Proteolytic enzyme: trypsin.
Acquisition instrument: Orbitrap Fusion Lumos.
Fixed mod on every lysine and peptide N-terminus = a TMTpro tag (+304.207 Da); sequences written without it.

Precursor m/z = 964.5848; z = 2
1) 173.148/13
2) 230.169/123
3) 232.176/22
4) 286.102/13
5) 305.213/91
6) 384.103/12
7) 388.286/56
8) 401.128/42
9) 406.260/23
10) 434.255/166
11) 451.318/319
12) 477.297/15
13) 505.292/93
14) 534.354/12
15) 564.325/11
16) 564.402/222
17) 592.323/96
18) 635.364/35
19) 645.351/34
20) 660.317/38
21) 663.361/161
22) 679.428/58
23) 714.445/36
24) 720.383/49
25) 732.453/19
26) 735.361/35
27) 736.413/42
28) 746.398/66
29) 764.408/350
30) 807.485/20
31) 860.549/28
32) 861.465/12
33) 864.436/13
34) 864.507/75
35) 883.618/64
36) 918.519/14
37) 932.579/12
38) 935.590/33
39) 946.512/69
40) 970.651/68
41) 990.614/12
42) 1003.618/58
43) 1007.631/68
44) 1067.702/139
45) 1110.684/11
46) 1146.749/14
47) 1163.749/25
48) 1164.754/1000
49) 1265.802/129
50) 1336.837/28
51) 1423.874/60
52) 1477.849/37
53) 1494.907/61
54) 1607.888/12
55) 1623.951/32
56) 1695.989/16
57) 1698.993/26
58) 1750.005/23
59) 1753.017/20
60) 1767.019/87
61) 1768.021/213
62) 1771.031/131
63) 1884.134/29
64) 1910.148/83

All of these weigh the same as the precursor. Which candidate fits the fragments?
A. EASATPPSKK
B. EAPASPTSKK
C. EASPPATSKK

Answer A: EASATPPSKK. Tally of matched b and y ions: 16 for A, 8 for B and 10 for C.

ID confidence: 0.99
Ions assigned: 305.213 [intact tag] | 406.260 [a1] | 434.255 [b1] | 451.318 [y1] | 477.297 [a2] | 505.292 [b2] | 564.325 [a3] | 592.323 [b3] | 635.364 [a4] | 645.351 [b4-H2O] | 663.361 [b4] | 714.445 [int(PPSK)] | 736.413 [a5] | 746.398 [b5-H2O] | 764.408 [b5] | 861.465 [b6] | 883.618 [y2] | 970.651 [y3] | 1067.702 [y4] | 1146.749 [y5-H2O] | 1164.754 [y5] | 1265.802 [y6] | 1336.837 [y7] | 1423.874 [y8] | 1477.849 [b9] | 1494.907 [y9]